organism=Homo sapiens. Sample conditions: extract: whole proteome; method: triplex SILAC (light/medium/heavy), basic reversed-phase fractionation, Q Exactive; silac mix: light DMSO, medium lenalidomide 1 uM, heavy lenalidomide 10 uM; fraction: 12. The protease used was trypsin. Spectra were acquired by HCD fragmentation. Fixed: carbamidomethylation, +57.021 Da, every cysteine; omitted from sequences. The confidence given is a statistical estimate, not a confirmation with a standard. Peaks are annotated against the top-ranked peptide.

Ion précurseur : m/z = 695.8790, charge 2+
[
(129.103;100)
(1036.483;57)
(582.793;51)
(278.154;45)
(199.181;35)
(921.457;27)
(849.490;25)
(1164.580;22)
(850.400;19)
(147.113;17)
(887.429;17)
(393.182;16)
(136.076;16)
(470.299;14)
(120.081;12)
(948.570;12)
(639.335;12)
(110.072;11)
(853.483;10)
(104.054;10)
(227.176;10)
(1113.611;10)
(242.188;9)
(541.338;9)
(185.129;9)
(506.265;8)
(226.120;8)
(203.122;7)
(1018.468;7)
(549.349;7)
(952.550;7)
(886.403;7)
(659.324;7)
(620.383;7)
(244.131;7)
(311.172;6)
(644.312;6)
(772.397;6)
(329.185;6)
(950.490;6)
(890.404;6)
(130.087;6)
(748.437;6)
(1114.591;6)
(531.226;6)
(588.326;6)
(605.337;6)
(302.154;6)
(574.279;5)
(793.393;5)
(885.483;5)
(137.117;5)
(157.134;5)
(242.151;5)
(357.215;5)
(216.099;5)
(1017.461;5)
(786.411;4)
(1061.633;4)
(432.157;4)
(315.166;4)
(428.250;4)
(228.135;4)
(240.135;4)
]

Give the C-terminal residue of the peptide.
K (lysine).

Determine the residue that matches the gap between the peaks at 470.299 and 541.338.
The separation is 71.039, consistent with alanine (A) at residue mass 71.037.

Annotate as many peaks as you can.
y1 +K 147.113, y2 +M 278.154, y3 +D 393.182, y4 +I 506.265, y5 +V 605.337, y7 +GM 793.393, y9 +AG 921.457, y10 +D 1036.483, y11 +K 1164.580, y11++ 582.793, y12++ +L 639.335, b2 +LL 227.176, b4 +KD 470.299, b5 +A 541.338, b9 885.483, b11 +ID 1113.611, y1-H2O 129.103, y1-NH3 130.087, y10-H2O 1018.468, y11-NH3++ 574.279, a2 199.181, int LK 242.188, int KD 244.131, int KDA 315.166, int LKD 357.215, int LKDA 428.250, imm(M) 104.054

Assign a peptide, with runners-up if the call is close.
LLKDAGGMVIDMK (99%)

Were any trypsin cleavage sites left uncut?
The sequence shows 1: after K3.